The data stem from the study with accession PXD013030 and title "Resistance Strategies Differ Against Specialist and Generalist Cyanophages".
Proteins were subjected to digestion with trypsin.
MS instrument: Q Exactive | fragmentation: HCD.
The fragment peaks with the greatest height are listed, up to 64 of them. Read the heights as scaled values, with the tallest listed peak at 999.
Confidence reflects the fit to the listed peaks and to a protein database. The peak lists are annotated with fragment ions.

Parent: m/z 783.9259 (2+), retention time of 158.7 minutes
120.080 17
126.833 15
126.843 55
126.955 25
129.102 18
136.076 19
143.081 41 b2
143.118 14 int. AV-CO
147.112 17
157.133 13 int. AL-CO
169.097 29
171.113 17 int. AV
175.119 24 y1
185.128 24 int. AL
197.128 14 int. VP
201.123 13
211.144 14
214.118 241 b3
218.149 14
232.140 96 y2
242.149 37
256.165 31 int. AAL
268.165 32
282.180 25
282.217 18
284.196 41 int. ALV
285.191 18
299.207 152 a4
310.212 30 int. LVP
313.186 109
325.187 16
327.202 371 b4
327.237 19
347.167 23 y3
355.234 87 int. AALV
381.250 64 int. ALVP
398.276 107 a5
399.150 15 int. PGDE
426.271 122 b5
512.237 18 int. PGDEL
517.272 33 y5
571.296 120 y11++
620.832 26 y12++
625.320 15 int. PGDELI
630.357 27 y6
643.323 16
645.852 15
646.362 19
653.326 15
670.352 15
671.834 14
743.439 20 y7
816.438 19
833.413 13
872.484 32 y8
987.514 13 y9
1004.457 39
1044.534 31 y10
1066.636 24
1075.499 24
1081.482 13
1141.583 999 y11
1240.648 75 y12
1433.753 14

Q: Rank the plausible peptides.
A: AAALVPGDELIAVDGR
Probability: 0.99
Not ruled out: none in contention

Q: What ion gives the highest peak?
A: What appears at m/z 1141.583 is y11, namely the last 11 residues (PGDELIAVDGR), charge 1+.